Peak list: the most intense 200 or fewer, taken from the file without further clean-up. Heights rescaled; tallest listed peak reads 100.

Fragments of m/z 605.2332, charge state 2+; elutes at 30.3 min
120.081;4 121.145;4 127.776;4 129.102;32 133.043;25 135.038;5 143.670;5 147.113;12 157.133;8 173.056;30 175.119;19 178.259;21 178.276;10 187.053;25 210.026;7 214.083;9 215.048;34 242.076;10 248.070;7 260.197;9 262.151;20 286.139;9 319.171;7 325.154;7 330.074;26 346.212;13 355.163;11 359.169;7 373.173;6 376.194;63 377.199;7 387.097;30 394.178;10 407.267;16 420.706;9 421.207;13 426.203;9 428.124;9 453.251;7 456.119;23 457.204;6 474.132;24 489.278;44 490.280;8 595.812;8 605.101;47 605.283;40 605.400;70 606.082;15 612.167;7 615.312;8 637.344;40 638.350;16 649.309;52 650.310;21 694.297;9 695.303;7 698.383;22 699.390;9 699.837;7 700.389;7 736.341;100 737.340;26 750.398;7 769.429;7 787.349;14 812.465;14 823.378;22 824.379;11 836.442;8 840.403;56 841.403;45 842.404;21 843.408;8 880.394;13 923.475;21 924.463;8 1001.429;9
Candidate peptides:
  C(pyrocam)ADGSSC(cam)INSR, likely
Explained peaks:
immonium C(cam)	133.043
int. DG	173.056
y1	175.119
a2	187.053
b2	215.048
int. SC(cam)	248.070
y2	262.151
y5^2	325.154
b3	330.074
y3-NH3	359.169
y3	376.194
y3+i	377.199
b4	387.097
b5-H2O	456.119
b5	474.132
y4	489.278
y4+i	490.280
y5	649.309
y5+i	650.310
y6	736.341
y6+i	737.340
y7	823.378
y7+i	824.379
y8	880.394

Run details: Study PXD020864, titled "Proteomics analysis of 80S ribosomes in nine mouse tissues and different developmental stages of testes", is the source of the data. Organism: Mus musculus. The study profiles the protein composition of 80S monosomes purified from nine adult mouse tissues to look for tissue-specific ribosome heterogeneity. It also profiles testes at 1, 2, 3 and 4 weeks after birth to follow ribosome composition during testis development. Experimental condition: material: kidney; time: adult; extract: 80S ribosome (monosome) proteins. For digestion, trypsin was used. Data were collected with HCD fragmentation on Orbitrap Fusion Lumos.